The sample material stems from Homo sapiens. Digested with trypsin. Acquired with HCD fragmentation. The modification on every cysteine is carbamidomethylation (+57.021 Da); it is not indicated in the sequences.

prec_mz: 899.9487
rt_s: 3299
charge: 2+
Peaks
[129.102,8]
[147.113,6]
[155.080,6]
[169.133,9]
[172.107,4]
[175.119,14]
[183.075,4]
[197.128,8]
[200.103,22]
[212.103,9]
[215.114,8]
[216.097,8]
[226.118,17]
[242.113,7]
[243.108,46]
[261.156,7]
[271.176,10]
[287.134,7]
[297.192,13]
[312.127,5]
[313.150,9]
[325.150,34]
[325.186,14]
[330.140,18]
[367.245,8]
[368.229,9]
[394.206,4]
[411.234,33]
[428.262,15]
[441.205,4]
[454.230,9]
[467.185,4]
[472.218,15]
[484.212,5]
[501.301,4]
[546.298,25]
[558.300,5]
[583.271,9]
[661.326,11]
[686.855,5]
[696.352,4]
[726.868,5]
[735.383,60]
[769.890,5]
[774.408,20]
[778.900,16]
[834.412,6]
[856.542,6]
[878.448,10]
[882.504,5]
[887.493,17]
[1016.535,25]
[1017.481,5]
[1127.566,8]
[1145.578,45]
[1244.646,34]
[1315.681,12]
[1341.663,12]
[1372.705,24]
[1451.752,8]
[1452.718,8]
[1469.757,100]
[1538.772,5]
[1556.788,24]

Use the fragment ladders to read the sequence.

The precursor at m/z 899.9487 with charge 2+ has a neutral mass of 1797.883 Da.

y ladder from the C-terminus, baseline water + proton = 19.018:
y1 147.113: +128.095 = K
y2 261.156: +114.043 = N
y4 546.298: +285.142 = a gap (could be E + R, or V + W, in either order)
y5 661.326: +115.028 = D
y6 774.408: +113.082 = L/I
y7 887.493: +113.085 = L/I
y8 1016.535: +129.042 = E
y9 1145.578: +129.043 = E
y10 1244.646: +99.068 = V
y11 1315.681: +71.035 = A
y12 1372.705: +57.024 = G
y13 1469.757: +97.052 = P
y14 1556.788: +87.031 = S
Last y -> MH+ (whole peptide): 242.10 = a gap (could be N + Q, in either order)

From a start of one proton (1.007), the b ions read from the N-terminal end:
b2 243.108: +242.101 = a gap (could be N + Q, in either order)
b3 330.140: +87.032 = S
b5 484.212: +154.072 = a gap (could be G + P, in either order)

Reading, N- to C-terminus: [gap 242.101]SPGAVEELLD[gap 285.142]NK (unresolved stretches are given as masses). Leu and Ile weigh the same, so both are written L.

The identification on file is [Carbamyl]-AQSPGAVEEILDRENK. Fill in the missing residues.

The gap of 242.101 is [Carbamyl]-AQ, calculated 242.102.
The gap of 285.142 is RE, calculated 285.144.
The peptide's calculated mass is 1797.886 Da.

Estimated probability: 0.99
Peak annotations: 129.102: y1-H2O, 147.113: y1, 155.080: int PG, 215.114: a2, 216.097: int QS, 226.118: int PGA, 242.113: int SPG, 243.108: b2, 261.156: y2, 312.127: b3-H2O, 313.150: int QSP, 325.186: int PGAV, 330.140: b3, 454.230: int PGAVE, 467.185: b5-NH3, 484.212: b5, 546.298: y4, 583.271: int PGAVEE, 661.326: y5, 686.855: y12²⁺, 696.352: b13-H2O²⁺, 726.868: y13-NH3²⁺, 735.383: y13²⁺, 774.408: y6, 778.900: y14²⁺, 834.412: y15-NH3²⁺, 887.493: y7, 1016.535: y8, 1127.566: y9-H2O, 1145.578: y9, 1244.646: y10, 1315.681: y11, 1372.705: y12, 1451.752: y13-H2O, 1452.718: y13-NH3, 1469.757: y13, 1556.788: y14